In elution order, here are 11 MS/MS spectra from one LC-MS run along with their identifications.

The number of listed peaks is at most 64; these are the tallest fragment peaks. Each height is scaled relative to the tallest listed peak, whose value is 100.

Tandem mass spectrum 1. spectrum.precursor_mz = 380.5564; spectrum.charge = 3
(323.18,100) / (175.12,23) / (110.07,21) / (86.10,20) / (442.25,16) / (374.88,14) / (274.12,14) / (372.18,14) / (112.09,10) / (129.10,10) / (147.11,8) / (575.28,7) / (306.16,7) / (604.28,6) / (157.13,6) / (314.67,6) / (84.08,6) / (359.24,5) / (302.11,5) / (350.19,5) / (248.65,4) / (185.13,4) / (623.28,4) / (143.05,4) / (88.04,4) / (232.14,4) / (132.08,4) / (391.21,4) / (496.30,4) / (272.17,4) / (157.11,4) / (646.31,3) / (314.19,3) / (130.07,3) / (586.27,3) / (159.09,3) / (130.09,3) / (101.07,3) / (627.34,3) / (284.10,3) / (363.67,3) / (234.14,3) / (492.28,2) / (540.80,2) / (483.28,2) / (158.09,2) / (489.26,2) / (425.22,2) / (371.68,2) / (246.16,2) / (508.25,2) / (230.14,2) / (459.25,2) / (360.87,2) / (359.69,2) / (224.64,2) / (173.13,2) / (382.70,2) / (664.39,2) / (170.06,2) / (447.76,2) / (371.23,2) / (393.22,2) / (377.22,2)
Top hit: RRYPAHLAR - very strong, 99%
Marked peaks: 86.10 = imm. L/I | 110.07 = imm. H | 112.09 = imm. R-NH3 | 157.11 = b2++ | 158.09 = y1-NH3 | 175.12 = y1 | 246.16 = y2 | 248.65 = y4++ | 306.16 = internal PAH | 359.24 = y3 | 374.88 = precursor-NH3+++ | 382.70 = b6-NH3++ | 391.21 = b6++ | 393.22 = internal AHLA | 447.76 = b7++ | 483.28 = b8++ | 492.28 = y8++ | 496.30 = y4 | 627.34 = b5-NH3 | 664.39 = y6

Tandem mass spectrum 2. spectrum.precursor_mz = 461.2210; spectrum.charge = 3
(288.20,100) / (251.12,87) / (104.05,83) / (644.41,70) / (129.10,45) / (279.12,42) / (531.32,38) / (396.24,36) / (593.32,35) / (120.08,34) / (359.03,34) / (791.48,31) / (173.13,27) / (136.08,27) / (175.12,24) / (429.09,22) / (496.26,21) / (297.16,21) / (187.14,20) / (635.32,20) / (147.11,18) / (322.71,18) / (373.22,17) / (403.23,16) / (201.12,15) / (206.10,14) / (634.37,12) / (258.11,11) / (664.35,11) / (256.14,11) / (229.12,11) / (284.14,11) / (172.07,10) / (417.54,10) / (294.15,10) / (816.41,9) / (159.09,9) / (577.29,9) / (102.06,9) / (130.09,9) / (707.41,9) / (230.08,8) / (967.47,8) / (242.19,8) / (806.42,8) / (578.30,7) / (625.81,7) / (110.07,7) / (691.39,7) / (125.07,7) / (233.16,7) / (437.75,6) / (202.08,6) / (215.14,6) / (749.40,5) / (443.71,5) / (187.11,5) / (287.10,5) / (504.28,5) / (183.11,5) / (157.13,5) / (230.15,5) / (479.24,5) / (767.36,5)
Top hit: MPWSITEKDM[+15.9949]K - strong, 90%
Marked peaks: 102.06 = imm. E | 104.05 = imm. M | 129.10 = y1-H2O | 130.09 = y1-NH3 | 147.11 = y1 | 159.09 = imm. W | 230.15 = y2-CH4SO | 294.15 = y2 | 417.54 = y10+++ | 577.29 = y9++ | 625.81 = y10++ | 767.36 = y6 | 967.47 = y8
Probably co-isolated: MFLKDLR, charge 2, m/z 461.76; its peaks: 175.12 = y1 | 279.12 = b2 | 288.20 = y2 | 403.23 = y3 | 531.32 = y4 | 635.32 = b5 | 644.41 = y5 | 791.48 = y6

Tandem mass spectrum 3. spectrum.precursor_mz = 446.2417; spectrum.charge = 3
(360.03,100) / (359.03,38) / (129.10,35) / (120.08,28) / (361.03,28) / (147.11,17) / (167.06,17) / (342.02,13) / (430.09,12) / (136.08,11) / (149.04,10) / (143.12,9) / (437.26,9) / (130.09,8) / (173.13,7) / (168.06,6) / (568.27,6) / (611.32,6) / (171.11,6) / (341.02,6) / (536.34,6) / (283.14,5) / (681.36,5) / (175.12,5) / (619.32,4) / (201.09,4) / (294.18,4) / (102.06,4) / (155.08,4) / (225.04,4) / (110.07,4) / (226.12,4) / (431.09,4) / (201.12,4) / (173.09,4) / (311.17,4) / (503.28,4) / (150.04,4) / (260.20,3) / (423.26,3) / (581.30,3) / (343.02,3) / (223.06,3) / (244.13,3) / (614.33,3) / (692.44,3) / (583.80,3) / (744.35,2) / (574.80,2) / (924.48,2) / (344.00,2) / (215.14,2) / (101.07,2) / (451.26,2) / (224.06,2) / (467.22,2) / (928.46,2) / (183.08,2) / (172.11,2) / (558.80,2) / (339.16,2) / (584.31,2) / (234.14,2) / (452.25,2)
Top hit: VAELDKITYER - strong, 90%
Marked peaks: 102.06 = imm. E | 136.08 = imm. Y | 143.12 = a2 | 171.11 = b2 | 175.12 = y1 | 467.22 = y3 | 568.27 = y4 | 574.80 = y9-H2O++ | 583.80 = y9++ | 619.32 = y10++ | 681.36 = y5 | 924.48 = y7

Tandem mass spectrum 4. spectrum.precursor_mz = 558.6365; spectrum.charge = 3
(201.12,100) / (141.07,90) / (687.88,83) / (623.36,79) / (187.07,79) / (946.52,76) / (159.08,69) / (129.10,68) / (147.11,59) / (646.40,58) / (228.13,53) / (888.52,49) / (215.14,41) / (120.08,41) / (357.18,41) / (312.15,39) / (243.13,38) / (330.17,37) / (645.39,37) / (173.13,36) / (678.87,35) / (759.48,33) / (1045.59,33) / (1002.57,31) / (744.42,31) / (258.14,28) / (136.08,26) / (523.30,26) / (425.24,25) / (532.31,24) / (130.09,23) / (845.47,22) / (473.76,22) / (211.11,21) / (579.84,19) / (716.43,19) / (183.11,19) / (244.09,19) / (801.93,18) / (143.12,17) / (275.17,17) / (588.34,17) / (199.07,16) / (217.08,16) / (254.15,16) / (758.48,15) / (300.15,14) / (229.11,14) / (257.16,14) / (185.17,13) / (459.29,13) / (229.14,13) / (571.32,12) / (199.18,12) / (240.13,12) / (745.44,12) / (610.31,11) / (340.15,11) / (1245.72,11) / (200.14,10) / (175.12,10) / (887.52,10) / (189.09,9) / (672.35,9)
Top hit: ADIESLVTEKEALQK - very strong, 99%
Marked peaks: 129.10 = y1-H2O | 130.09 = y1-NH3 | 147.11 = y1 | 159.08 = a2 | 173.13 = internal SL-CO | 183.11 = internal SL-H2O | 187.07 = b2 | 189.09 = internal ES-CO | 199.07 = internal ES-H2O | 201.12 = internal SL | 215.14 = internal IE-CO | 217.08 = internal ES | 243.13 = internal IE | 257.16 = y2-H2O | 258.14 = y2-NH3 | 275.17 = y2 | 300.15 = b3 | 312.15 = internal IES-H2O | 330.17 = internal IES | 459.29 = y4 | 473.76 = y8++ | 523.30 = y9++ | 571.32 = y10-NH3++ | 579.84 = y10++ | 588.34 = y5 | 623.36 = y11++ | 678.87 = y12-H2O++ | 687.88 = y12++ | 716.43 = y6 | 744.42 = y13++ | 801.93 = y14++ | 845.47 = y7 | 946.52 = y8 | 1045.59 = y9
Probably co-isolated: INEILSNALK, charge 2, m/z 557.83; its peaks: 228.13 = b2 | 357.18 = b3 | 532.31 = y5 | 645.39 = y6 | 758.48 = y7 | 887.52 = y8

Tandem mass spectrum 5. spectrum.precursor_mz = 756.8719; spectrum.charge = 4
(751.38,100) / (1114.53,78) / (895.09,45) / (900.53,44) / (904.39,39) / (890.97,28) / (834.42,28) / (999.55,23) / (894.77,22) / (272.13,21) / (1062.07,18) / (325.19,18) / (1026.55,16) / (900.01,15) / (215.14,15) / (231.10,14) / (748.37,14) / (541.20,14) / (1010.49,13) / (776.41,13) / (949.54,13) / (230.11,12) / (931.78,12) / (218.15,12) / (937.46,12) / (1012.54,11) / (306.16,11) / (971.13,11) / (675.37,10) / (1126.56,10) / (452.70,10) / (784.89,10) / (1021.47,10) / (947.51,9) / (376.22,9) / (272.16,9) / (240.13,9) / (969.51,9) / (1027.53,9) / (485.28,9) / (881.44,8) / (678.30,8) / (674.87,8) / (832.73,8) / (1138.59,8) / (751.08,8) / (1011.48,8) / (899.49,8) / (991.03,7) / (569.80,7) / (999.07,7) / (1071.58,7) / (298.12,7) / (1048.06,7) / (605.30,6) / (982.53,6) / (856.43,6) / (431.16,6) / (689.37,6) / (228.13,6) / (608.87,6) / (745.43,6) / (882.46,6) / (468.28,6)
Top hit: ITQWEDPRSQGQLNEKPLPEGWEMR - strong, 90%
Marked peaks: 215.14 = b2 | 306.16 = y2 | 325.19 = b3-H2O | 431.16 = internal WED | 452.70 = y7++ | 678.30 = y5 | 751.38 = y19+++ | 832.73 = y21+++ | 894.77 = y22+++ | 904.39 = y7 | 937.46 = y23+++ | 971.13 = y24+++ | 1114.53 = y9 | 1126.56 = y19++

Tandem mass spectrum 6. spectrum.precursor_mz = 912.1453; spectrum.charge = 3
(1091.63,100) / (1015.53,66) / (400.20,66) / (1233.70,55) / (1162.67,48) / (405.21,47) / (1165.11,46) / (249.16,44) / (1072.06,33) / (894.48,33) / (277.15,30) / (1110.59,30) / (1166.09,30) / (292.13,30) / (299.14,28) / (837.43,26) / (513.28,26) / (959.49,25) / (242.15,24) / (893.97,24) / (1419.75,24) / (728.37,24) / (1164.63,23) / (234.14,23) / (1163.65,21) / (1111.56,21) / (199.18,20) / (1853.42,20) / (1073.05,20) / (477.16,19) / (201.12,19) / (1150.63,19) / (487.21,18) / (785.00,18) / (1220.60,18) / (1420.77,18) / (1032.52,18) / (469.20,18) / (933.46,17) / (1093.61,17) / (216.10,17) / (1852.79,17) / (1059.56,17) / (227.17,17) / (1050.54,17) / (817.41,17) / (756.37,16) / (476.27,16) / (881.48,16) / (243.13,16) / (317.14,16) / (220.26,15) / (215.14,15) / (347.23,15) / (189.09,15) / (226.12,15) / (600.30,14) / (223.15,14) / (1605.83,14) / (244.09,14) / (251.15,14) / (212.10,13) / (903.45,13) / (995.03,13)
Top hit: STQSTLQAGLAADAWAAPIAMQIYKK - strong, 90%
Marked peaks: 189.09 = b2 | 242.15 = internal AGL | 299.14 = b3-H2O | 317.14 = b3 | 400.20 = internal AWAA | 405.21 = internal QIY | 487.21 = b5-H2O | 600.30 = b6-H2O | 817.41 = b8 | 881.48 = y7 | 995.03 = y19++ | 1050.54 = y20-NH3++ | 1091.63 = y9 | 1111.56 = b12-H2O | 1162.67 = y10 | 1233.70 = y11 | 1605.83 = y14

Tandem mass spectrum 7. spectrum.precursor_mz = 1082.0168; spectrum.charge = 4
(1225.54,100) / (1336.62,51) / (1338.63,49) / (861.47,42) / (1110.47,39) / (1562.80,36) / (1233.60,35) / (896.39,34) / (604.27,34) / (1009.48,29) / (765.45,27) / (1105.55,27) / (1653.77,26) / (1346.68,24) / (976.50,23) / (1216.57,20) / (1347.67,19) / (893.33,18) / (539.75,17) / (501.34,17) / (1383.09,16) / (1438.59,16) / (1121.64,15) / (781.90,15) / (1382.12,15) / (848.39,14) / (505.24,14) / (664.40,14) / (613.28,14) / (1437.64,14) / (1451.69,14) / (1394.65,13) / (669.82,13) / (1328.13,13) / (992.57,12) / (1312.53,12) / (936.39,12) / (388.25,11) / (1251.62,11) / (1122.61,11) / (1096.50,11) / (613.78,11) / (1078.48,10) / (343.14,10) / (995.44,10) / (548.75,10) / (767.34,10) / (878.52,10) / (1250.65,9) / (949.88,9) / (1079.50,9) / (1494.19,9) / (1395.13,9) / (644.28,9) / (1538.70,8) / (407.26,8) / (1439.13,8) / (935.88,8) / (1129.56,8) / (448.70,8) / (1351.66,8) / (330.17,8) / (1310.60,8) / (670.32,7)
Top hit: RGYFNEELSEILSDPSDDTKGFFDPNTEENLTYLQLK - very strong, 99%
Marked peaks: 330.17 = internal ELS | 388.25 = y3 | 448.70 = b7++ | 501.34 = y4 | 505.24 = b8++ | 539.75 = b9-H2O++ | 548.75 = b9++ | 604.27 = b10-H2O++ | 613.28 = b10++ | 644.28 = internal PSDDTK | 664.40 = y5 | 669.82 = b11++ | 765.45 = y6 | 767.34 = b6 | 781.90 = y13++ | 878.52 = y7 | 896.39 = b7 | 992.57 = y8 | 1009.48 = b8 | 1078.48 = b9-H2O | 1096.50 = b9 | 1121.64 = y9 | 1129.56 = y19++ | 1225.54 = b10 | 1250.65 = y10 | 1328.13 = y23-NH3++ | 1336.62 = y23++ | 1338.63 = b11 | 1382.12 = b24++ | 1437.64 = y25++ | 1494.19 = y26++ | 1562.80 = y13 | 1653.77 = b14

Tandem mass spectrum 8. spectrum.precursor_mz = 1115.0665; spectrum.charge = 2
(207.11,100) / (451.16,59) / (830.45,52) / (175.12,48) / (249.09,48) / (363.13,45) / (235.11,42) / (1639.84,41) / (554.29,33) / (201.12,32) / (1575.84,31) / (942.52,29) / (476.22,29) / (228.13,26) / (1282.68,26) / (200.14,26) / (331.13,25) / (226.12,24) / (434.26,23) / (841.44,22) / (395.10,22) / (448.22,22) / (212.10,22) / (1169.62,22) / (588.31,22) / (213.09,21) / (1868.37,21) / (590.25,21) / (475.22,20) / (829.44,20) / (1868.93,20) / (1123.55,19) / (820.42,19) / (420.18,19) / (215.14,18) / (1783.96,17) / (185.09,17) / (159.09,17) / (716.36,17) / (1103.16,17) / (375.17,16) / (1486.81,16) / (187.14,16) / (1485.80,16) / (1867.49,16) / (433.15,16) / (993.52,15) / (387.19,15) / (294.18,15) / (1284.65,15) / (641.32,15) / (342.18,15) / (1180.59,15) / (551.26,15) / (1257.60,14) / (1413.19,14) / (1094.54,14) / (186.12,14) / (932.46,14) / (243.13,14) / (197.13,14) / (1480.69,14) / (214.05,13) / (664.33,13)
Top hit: TM[+15.9949]NLNPM[+15.9949]ILTNILSSPYFK - very strong, 99%
Marked peaks: 185.09 = b2-CH4SO | 249.09 = b2 | 294.18 = y2 | 363.13 = b3 | 448.22 = a4 | 476.22 = b4 | 554.29 = y4 | 590.25 = b5 | 641.32 = y5 | 820.42 = y14++ | 841.44 = y7 | 1169.62 = y10 | 1257.60 = b11-H2O | 1282.68 = y11 | 1639.84 = y14

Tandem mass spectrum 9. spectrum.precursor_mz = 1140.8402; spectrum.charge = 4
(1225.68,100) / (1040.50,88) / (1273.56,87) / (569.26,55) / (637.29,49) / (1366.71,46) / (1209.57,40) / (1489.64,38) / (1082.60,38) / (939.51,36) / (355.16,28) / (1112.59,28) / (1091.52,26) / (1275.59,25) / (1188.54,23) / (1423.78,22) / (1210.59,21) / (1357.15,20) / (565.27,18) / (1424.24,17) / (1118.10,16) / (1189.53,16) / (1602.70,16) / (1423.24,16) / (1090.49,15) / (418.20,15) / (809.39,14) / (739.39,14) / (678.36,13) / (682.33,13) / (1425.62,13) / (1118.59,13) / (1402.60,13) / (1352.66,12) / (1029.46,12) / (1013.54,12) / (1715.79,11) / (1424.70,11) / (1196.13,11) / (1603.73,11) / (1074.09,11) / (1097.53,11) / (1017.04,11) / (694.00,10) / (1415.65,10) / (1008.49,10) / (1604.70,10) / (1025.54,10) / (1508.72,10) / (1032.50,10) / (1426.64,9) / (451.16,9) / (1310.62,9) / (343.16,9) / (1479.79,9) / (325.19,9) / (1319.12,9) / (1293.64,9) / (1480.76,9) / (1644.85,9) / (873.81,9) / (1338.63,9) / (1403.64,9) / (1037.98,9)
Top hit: SNNLTDRIVVIPGKVEEVSLPEQVDIIISEPM[+15.9949]GYMLFNER - strong, 90%
Marked peaks: 343.16 = internal QVD | 355.16 = internal PEQ | 418.20 = y3 | 565.27 = y4 | 637.29 = y10++ | 678.36 = y5 | 682.33 = internal PEQVDI | 809.39 = y6 | 1013.54 = b9 | 1017.04 = b19-H2O++ | 1029.46 = y8 | 1074.09 = b20-NH3++ | 1082.60 = b20++ | 1112.59 = b10 | 1209.57 = y10-CH4SO | 1225.68 = b11 | 1273.56 = y10 | 1366.71 = b25++ | 1402.60 = y11 | 1423.24 = b26++ | 1479.79 = b27++ | 1489.64 = y12 | 1602.70 = y13 | 1715.79 = y14

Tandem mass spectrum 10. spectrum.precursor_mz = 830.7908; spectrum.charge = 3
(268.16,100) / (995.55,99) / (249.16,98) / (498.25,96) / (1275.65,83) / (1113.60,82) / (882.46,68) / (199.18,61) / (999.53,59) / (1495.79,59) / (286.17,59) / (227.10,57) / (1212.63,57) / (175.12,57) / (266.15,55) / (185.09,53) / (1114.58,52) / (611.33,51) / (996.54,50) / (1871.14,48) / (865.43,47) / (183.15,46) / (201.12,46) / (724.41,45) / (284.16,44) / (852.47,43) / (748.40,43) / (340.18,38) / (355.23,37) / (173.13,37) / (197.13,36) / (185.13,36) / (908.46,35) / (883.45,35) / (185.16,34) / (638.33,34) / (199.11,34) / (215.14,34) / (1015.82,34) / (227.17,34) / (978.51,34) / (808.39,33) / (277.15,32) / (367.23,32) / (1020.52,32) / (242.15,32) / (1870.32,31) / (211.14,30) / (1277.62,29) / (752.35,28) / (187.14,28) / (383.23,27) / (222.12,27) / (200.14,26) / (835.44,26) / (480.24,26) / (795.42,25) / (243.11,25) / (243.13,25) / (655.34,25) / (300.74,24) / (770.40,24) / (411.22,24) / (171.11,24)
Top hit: LLQDQGLNIPSVVNFQIISTYK - very strong, 99%
Marked peaks: 199.18 = a2 | 227.17 = b2 | 266.15 = internal PSV-H2O | 268.16 = internal SVV-H2O | 284.16 = internal PSV | 286.17 = internal SVV | 355.23 = b3 | 383.23 = internal PSVV | 411.22 = y3 | 480.24 = y4-H2O | 498.25 = y4 | 611.33 = y5 | 638.33 = b6-NH3 | 655.34 = b6 | 724.41 = y6 | 748.40 = y13++ | 835.44 = y7-NH3 | 852.47 = y7 | 865.43 = b8-NH3 | 882.46 = b8 | 978.51 = b9-NH3 | 995.55 = b9 | 999.53 = y8 | 1113.60 = y9 | 1212.63 = y10 | 1495.79 = y13

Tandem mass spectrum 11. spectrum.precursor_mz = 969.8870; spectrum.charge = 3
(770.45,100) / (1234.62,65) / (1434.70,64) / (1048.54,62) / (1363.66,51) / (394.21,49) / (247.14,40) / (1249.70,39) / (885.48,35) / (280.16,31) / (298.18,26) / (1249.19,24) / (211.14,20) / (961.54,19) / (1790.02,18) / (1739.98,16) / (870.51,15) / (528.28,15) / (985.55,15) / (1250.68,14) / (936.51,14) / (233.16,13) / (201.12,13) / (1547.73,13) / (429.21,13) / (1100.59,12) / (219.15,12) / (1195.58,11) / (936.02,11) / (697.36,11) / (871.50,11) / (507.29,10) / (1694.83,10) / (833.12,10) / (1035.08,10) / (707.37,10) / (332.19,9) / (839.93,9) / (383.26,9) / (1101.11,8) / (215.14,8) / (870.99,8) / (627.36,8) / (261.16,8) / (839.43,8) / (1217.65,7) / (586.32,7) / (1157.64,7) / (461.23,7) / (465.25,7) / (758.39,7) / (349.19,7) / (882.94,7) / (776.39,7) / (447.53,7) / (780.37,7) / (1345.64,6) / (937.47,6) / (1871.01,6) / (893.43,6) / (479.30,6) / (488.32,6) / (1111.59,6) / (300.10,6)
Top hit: LSPLPSLMVVMPLAQIKQPMTLGTITK - strong, 90%
Marked peaks: 201.12 = b2 | 280.16 = b3-H2O | 298.18 = b3 | 870.51 = y16++ | 936.02 = y17++ | 961.54 = y9 | 985.55 = y18++ | 1035.08 = y19++ | 1100.59 = y20++ | 1249.19 = y23++ | 1249.70 = y23++ isotope | 1739.98 = y16 | 1871.01 = y17

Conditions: Species: Homo sapiens. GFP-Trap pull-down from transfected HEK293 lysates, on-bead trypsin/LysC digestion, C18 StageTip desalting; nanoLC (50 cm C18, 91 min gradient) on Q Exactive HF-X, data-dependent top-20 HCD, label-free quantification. Recorded for this sample: strain: HEK293; material: cell lysate; extract: GFP-Trap affinity pull-down. Cleavage enzyme: trypsin. For these measurements the instrument was Q Exactive HF-X and fragmentation was done by HCD.